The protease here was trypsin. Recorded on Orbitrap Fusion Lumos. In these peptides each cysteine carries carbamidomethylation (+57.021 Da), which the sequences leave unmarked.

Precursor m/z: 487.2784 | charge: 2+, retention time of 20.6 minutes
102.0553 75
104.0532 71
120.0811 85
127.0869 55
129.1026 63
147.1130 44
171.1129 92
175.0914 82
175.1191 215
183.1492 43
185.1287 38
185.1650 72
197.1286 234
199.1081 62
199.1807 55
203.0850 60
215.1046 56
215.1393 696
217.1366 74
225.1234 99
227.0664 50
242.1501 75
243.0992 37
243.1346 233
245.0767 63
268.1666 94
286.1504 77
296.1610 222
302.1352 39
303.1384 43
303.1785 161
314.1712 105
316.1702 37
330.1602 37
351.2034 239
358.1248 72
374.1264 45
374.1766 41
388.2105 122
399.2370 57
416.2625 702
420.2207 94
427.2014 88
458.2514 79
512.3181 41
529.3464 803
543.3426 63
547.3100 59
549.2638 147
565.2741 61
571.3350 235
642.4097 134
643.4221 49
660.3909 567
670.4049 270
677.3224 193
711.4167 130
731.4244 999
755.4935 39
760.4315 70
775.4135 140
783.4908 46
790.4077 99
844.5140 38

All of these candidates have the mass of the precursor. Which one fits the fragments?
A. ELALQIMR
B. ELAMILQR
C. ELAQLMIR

ELAMILQR, choice B.

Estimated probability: 99%
Peak labels:
- 102.0553: a1
- 104.0532: imm. M
- 175.0914: int(AM-CO)
- 175.1191: y1
- 185.1287: int(LA)
- 203.0850: int(AM)
- 215.1393: a2
- 225.1234: b2-H2O
- 242.1501: int(LQ)
- 243.1346: b2
- 286.1504: y2-NH3
- 296.1610: b3-H2O
- 303.1785: y2
- 314.1712: b3
- 316.1702: int(LAM)
- 399.2370: y3-NH3
- 416.2625: y3
- 427.2014: b4-H2O
- 512.3181: y4-NH3
- 529.3464: y4
- 660.3909: y5
- 731.4244: y6
- 844.5140: y7